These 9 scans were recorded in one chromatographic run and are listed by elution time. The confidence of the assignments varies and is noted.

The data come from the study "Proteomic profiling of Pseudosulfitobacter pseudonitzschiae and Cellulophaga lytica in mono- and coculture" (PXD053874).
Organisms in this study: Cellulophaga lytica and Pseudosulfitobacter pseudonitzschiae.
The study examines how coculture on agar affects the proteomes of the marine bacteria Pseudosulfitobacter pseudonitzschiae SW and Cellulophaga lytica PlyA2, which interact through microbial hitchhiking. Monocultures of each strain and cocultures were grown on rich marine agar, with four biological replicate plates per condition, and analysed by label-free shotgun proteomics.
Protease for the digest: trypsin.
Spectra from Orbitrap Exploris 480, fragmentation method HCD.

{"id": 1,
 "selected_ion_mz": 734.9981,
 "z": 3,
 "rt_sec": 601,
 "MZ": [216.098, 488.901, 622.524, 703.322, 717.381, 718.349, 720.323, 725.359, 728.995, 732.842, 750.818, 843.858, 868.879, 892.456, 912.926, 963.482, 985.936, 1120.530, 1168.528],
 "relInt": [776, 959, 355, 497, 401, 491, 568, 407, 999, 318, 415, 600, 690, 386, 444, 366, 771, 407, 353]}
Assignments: b_2+ at 216.10; p-H2O+++ at 729.00; y_13++ at 732.84; b_13++ at 750.82; b_15++ at 843.86; y_16-NH3++ at 868.88; y_18-NH3++ at 985.94
Possible sequences:
1) TNFSSSDNRGYRDGEPGSTR, 0.60

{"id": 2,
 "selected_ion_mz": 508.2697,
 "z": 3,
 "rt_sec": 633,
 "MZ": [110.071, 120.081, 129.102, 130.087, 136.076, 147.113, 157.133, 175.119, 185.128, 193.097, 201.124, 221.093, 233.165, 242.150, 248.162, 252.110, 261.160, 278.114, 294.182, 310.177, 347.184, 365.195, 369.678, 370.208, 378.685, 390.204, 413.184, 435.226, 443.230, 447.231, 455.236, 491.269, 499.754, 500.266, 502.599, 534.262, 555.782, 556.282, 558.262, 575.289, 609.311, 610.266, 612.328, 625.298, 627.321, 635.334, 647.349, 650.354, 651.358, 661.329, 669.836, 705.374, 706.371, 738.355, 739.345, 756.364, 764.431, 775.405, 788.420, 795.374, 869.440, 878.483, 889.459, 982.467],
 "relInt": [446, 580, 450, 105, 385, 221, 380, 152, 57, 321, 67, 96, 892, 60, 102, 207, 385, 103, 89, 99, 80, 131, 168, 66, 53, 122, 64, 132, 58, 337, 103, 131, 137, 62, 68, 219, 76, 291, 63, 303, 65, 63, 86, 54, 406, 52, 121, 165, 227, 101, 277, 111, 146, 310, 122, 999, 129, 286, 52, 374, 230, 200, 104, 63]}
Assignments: y_1-H2O+ at 129.10; y_1-NH3+ at 130.09; imm Y at 136.08; y_1+ at 147.11; a_2+ at 157.13; b_2+ at 185.13; y_2+ at 261.16; p-NH3+++ at 502.60; y_9++ at 555.78; y_10++ at 612.33; y_5+ at 625.30; y_11-NH3++ at 661.33; y_11++ at 669.84; y_8+ at 982.47
Possible sequences:
1) AIDLKNDKSNYNK, 0.95
Modifications: none
Calculated mass: 1521.7787 Da
Protein: Exodeoxyribonuclease III Xth (Celly_0293, F0RHL9)
Taxon: Cellulophaga lytica
Order taken from the database: A1-I2, N6-K8, S9-Y11
Looks chimeric with: GYGYQGGASR/2 at m/z 508.24, with y_1+ at 175.12; b_2+ at 221.09; b_3+ at 278.11; y_5+ at 447.23; y_6+ at 575.29; y_7+ at 738.36; y_8+ at 795.37

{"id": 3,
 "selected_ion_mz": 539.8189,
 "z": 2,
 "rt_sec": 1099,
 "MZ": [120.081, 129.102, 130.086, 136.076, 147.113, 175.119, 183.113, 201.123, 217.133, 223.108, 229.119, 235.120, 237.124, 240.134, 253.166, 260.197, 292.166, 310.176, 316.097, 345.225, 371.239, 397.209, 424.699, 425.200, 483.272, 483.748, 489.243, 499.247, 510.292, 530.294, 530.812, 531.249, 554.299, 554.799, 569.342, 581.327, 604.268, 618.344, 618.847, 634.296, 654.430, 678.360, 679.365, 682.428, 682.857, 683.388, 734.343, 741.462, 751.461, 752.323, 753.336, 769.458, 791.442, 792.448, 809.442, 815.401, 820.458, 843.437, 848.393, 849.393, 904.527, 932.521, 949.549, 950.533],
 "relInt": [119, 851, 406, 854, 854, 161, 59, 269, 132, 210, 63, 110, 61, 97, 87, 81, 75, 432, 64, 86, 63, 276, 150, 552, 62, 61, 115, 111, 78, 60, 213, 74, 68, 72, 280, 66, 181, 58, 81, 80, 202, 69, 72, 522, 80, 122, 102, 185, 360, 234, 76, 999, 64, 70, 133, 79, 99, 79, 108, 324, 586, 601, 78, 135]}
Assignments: y_1-H2O+ at 129.10; y_1-NH3+ at 130.09; imm Y at 136.08; y_1+ at 147.11; int(LS-H2O) at 183.11; int(LS) at 201.12; y_2-H2O+ at 292.17; y_2+ at 310.18; y_3+ at 397.21; y_4+ at 510.29; p-H2O++ at 530.81; b_4+ at 569.34; a_5+ at 654.43; b_5+ at 682.43; a_6+ at 741.46; b_6+ at 769.46; a_7+ at 904.53; b_7+ at 932.52
Possible sequences:
1) [Acetyl]-ELKRLSYK, 0.30
2) ELK[Acetyl]RLSYK, 0.15
Same sequence; the site is what is uncertain.

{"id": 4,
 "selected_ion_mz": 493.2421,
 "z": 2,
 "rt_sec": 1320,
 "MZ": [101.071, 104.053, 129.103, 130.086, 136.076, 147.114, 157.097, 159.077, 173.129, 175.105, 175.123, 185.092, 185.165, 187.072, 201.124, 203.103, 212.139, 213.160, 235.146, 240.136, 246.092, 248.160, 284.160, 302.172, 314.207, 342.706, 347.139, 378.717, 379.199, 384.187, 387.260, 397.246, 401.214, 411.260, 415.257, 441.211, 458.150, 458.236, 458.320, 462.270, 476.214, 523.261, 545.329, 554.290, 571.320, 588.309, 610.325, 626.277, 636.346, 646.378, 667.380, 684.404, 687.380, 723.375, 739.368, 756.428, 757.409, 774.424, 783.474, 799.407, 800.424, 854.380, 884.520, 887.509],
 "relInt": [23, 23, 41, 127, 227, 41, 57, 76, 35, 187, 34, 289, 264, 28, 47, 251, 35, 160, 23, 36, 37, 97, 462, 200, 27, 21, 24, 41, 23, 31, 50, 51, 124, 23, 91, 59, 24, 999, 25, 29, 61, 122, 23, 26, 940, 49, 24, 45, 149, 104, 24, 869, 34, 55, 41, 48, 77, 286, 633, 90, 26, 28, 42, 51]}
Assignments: imm Y at 136.08; a_2+ at 159.08; b_2+ at 187.07; y_4+ at 523.26; y_5+ at 636.35; y_6+ at 799.41
Possible sequences:
1) DAYLNYAR, 0.45
Looks chimeric with: TTVLLGPER/2 at m/z 493.29, with b_2+ at 203.10; b_3+ at 302.17; y_3+ at 401.21; b_4+ at 415.26; y_4+ at 458.24; y_5+ at 571.32; y_6+ at 684.40; y_7+ at 783.47; y_8+ at 884.52

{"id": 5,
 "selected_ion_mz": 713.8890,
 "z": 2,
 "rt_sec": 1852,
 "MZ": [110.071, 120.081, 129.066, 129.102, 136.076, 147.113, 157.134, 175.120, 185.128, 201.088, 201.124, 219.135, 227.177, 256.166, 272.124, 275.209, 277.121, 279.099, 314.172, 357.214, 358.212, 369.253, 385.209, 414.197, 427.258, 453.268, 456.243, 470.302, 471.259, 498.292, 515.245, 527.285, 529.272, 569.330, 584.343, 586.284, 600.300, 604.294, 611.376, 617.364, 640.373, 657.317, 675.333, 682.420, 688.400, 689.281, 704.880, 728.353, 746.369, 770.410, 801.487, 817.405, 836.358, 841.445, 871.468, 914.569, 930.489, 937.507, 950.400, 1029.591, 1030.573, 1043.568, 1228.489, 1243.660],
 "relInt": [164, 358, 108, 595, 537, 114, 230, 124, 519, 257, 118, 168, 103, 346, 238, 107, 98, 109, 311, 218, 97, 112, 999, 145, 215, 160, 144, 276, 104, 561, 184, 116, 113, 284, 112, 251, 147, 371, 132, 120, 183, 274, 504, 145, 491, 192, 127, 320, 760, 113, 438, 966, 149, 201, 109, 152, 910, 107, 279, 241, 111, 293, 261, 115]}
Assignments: none made
Possible sequences: none found

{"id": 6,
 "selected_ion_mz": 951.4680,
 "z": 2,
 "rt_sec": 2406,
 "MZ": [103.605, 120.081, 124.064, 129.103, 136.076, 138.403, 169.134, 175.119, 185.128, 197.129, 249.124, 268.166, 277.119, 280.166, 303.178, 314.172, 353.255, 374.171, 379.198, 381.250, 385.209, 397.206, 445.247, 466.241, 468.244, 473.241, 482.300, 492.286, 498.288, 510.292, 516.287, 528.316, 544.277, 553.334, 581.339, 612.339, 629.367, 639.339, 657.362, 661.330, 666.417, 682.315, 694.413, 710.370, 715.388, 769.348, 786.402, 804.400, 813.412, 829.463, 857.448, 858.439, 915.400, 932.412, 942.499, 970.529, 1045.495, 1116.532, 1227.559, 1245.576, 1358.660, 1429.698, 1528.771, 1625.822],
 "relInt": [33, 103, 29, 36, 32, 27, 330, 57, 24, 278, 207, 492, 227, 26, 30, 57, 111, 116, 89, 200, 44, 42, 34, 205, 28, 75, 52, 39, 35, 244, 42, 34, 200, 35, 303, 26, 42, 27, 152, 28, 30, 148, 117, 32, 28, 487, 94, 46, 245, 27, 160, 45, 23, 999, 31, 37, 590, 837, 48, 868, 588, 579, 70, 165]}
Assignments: none made
Possible sequences: none found

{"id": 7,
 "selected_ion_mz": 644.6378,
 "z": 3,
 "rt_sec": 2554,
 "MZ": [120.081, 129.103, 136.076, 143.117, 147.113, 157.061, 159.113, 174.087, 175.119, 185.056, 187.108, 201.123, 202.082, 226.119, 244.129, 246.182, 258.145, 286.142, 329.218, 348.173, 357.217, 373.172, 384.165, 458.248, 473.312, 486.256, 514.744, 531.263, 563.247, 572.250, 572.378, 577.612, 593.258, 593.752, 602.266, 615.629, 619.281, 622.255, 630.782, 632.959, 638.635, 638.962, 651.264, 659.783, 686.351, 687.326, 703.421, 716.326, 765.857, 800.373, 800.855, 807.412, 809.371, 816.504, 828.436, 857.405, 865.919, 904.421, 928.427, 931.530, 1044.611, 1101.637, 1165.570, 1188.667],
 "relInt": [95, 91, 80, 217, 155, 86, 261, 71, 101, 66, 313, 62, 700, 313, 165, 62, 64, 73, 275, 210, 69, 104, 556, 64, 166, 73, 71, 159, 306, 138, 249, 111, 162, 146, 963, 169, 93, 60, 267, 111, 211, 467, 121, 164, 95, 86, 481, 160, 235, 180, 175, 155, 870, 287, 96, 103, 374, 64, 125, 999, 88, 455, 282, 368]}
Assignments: none made
Possible sequences: unknown

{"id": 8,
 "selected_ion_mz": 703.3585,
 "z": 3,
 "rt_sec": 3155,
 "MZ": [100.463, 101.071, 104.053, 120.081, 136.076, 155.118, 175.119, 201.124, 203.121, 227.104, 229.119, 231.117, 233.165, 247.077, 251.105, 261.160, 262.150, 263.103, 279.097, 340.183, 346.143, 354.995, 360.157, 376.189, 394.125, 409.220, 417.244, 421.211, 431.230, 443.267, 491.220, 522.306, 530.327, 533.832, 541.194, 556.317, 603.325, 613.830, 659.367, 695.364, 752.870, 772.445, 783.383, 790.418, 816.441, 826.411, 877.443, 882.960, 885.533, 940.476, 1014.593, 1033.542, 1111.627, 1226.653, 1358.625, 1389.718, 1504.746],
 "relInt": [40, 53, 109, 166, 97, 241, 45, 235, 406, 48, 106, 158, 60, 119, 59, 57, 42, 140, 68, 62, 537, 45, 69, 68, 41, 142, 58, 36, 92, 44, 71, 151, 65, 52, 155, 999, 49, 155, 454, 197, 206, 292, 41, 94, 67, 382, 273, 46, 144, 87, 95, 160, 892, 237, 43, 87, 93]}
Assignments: none made
Possible sequences: none found
Seems to contain ions of: VMDIFDYDPEILHIFSR/3 at m/z 704.02, with y_1+ at 175.12; b_2+ at 231.12; y_2+ at 262.15; b_3+ at 346.14; y_3+ at 409.22; y_4+ at 522.31; y_5+ at 659.37; y_6+ at 772.45; y_7+ at 885.53; y_9+ at 1111.63; y_10+ at 1226.65; y_11+ at 1389.72; y_12+ at 1504.75

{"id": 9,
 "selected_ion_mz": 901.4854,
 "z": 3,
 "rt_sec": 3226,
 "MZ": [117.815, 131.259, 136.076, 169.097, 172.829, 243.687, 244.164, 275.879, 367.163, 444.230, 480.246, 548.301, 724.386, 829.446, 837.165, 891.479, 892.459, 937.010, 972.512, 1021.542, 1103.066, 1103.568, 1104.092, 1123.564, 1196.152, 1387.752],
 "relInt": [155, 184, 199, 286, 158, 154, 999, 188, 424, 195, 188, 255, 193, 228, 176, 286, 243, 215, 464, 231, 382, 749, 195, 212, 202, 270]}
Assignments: none made
Possible sequences: unidentified